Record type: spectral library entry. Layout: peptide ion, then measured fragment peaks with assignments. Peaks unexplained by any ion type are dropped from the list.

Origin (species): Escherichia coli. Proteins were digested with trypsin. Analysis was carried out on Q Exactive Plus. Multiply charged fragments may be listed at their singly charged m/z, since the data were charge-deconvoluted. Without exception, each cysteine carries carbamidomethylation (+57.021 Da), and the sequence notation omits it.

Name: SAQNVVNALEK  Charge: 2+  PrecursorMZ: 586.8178
<peaks>
101.071;0.491 [imm Q]
102.055;0.055 [imm E]
129.103;0.158 [y1-18]
130.087;0.092 [y1-17]
131.082;0.403 [a2]
147.113;0.125 [y1]
159.076;0.169 [b2]
401.180;0.134 [b4]
460.280;0.074 [y4]
500.244;0.089 [b5]
574.318;0.172 [y5]
673.391;1.000 [y6]
772.455;0.259 [y7]
886.493;0.499 [y8]
996.545;0.343 [y9-18]
</peaks>
Confidence: 99%